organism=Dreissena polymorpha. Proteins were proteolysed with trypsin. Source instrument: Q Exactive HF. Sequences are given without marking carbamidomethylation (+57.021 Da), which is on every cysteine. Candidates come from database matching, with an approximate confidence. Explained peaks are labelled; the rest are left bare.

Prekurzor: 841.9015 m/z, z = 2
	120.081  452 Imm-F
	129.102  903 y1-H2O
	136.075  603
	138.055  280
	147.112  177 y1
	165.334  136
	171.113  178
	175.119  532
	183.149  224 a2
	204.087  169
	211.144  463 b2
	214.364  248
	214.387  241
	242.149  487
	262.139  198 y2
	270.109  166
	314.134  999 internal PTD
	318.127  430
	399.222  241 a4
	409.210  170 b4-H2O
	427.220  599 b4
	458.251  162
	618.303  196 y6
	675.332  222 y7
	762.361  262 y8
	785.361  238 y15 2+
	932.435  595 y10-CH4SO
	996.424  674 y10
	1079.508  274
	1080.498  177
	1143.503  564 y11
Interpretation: IPTDLFSM[+15.9949]SGPSTADK (confident)
Monoisotopic mass: 1681.7869 Da | Matched intensity: 64% | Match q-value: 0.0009 | From protein: EGF-like domain-containing protein (DPMN_004896, A0A9D4MSG1) | Residues: 682-697 | Measured neutral mass: 1681.788 Da